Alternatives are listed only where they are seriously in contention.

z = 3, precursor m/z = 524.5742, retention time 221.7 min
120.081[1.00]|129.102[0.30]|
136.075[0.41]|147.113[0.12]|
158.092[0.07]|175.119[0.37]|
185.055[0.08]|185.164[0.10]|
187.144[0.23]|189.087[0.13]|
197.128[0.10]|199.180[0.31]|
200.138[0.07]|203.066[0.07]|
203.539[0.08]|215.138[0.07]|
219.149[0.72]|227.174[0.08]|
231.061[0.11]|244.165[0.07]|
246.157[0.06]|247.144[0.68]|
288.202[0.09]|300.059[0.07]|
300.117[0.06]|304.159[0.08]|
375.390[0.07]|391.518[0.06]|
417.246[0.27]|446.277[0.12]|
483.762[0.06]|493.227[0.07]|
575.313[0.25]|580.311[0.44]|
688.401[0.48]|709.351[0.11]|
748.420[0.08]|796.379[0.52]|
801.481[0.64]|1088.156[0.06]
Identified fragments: Imm-Y at 136.075 | y1-NH3 at 158.092 | y1 at 175.119 | a2 at 203.066 | b2 at 231.061 | y2 at 304.159 | y3 at 417.246 | int(LSEY) at 493.227 | y4 at 580.311 | y5 at 709.351 | y6 at 796.379
Top candidate: DDETTTLSEYIER [confident]
Modified residues: none
Elemental formula: C65H102N16O29
Theoretical neutral mass: 1570.6999 Da
Precursor error: +0.6 ppm
Share of listed intensity explained: 29%
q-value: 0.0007
Source protein: Heat shock protein 90 (TRIADDRAFT_34310, B3SE50)
Location: 182-194
Precursor neutral mass: 1570.701 Da
Order not shown by the fragments: E3-L7

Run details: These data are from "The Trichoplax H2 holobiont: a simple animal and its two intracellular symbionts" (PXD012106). The sample is from Trichoplax sp. H2. Conditions of this sample: material: whole animals. The enzyme used for digestion was trypsin. The measurements used Q Exactive as the mass spectrometer and HCD for fragmentation.